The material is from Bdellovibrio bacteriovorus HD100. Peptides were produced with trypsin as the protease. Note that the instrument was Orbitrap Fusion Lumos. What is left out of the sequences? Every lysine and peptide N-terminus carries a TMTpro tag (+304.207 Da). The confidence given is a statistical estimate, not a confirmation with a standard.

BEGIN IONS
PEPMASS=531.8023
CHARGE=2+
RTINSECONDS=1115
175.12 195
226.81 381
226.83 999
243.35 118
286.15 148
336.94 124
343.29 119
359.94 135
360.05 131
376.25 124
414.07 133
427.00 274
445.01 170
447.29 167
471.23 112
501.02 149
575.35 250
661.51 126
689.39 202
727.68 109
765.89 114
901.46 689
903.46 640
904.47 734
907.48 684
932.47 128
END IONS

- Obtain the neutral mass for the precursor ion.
  Applying (m/z − 1.00728) × 2 yields 1061.590 Da.

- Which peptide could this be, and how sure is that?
  AAQNAQR (prob. 98%)

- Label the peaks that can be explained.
  575.35 -> b3 | 689.39 -> b4 | 175.12 -> y1 | 447.29 -> b2 | 286.15 -> y2-NH3 | 376.25 -> b1 | 471.23 -> y4-NH3

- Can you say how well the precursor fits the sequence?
  The calculated m/z comes out at 531.8024, for an error of -0.2 ppm.

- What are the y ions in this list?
  y1.

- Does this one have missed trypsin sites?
  No, none.

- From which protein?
  Disulfide interchange protein (Bd0789, Q6MPQ8), residues 55 to 61.